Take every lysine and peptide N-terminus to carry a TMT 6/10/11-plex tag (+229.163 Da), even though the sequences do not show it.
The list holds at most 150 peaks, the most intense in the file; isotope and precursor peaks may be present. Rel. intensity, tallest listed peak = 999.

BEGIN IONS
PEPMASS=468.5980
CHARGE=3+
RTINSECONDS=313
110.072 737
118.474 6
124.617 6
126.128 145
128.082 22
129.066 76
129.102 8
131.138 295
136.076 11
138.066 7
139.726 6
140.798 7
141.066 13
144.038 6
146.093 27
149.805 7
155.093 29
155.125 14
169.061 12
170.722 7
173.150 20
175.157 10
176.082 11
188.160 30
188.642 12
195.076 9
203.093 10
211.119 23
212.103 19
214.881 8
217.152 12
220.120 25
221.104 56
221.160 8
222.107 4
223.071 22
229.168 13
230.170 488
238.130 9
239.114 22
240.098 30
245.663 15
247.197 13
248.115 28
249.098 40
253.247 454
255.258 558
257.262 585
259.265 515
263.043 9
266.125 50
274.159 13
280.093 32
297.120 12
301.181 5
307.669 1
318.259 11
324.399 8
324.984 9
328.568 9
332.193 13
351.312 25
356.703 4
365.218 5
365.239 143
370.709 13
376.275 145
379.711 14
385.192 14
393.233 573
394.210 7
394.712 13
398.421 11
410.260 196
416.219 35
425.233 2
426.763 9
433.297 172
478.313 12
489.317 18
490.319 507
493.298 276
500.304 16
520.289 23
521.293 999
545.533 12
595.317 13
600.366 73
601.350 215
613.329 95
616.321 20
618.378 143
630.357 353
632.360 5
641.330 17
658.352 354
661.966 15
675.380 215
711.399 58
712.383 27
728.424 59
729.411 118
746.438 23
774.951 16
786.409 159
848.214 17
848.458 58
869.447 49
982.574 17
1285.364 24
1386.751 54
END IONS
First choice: YQHQQGGK
Match probability: 0.99
Modified residues: only the fixed ones | Calculated mass: 1402.7723 Da | Error: -0.1 ppm | Share of listed intensity explained: 60% | Backbone bonds with an ion: 7 of 7 | Order not fixed by the main ion series: none
Labelled peaks: 521.293 = b2; 110.072 = immonium H; 393.233 = b1; 490.319 = y3; 230.170 = intact tag; 658.352 = b3; 630.357 = a3; 131.138 = reporter ion; 493.298 = a2; 601.350 = y4-NH3; 433.297 = y2; 786.409 = b4; 376.275 = y1; 126.128 = reporter ion; 618.378 = y4; 365.239 = a1; 729.411 = y5-NH3; 600.366 = y4-H2O; 266.125 = int(QH); 746.438 = y5; 641.330 = b3-NH3; 245.663 = y3^2; 385.192 = b4-NH3^2; 188.642 = y1^2; 217.152 = y2^2; 136.076 = immonium Y; 238.130 = int(QH-CO); 301.181 = y4-NH3^2

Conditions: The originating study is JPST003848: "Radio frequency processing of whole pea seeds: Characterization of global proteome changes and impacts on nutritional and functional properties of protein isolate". Organism: Lathyrus oleraceus subsp. oleraceus. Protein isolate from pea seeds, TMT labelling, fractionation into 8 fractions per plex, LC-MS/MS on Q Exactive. Experimental condition: material: seed protein isolate. The proteins had been digested by trypsin. Which instrument? Q Exactive.